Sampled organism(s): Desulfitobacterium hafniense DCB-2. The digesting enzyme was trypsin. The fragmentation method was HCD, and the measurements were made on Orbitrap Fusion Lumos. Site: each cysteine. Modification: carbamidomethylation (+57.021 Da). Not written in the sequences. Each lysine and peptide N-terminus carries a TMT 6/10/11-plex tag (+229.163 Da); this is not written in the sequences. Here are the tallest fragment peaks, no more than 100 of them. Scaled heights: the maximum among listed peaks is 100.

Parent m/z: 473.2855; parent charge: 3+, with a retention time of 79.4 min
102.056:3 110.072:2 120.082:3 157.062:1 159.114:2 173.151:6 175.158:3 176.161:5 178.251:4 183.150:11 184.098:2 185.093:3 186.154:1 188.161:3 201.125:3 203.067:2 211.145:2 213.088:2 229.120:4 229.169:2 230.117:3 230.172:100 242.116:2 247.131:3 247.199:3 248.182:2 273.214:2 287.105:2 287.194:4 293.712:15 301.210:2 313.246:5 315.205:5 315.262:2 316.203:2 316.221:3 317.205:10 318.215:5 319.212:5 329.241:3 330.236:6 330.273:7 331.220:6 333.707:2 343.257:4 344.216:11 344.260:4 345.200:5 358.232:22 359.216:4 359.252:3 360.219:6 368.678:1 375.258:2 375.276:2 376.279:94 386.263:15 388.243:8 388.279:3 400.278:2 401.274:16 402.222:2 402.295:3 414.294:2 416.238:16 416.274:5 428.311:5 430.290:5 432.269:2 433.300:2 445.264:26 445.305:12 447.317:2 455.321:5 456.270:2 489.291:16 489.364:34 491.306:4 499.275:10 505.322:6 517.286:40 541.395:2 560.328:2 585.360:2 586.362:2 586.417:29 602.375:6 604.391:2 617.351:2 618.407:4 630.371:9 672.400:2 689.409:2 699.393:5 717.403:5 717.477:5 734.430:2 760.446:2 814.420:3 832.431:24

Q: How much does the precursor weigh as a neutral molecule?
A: It is 1416.835 Da, since (m/z − 1.00728) × 3 gives that value.

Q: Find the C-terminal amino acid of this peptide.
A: K (lysine).

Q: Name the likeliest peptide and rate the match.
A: GETLSDPLK
Chance of being right: 99%

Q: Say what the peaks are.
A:
mz,ion
102.056,imm. E
183.150,internal-PL-CO
185.093,internal-DP-CO
201.125,internal-LS
203.067,internal-SD
211.145,internal-PL
213.088,internal-DP
230.172,intact tag
287.194,b1
293.712,y3++
359.252,y1-NH3
376.279,y1
388.243,a2
416.238,b2
489.291,a3
489.364,y2
499.275,b3-H2O
517.286,b3
586.417,y3
602.375,a4
630.371,b4
689.409,a5
699.393,b5-H2O
717.403,b5
814.420,b6-H2O
832.431,b6

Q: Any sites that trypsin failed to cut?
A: No, none.

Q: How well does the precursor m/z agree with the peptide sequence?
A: Calc. m/z 473.2816, error +8.2 ppm.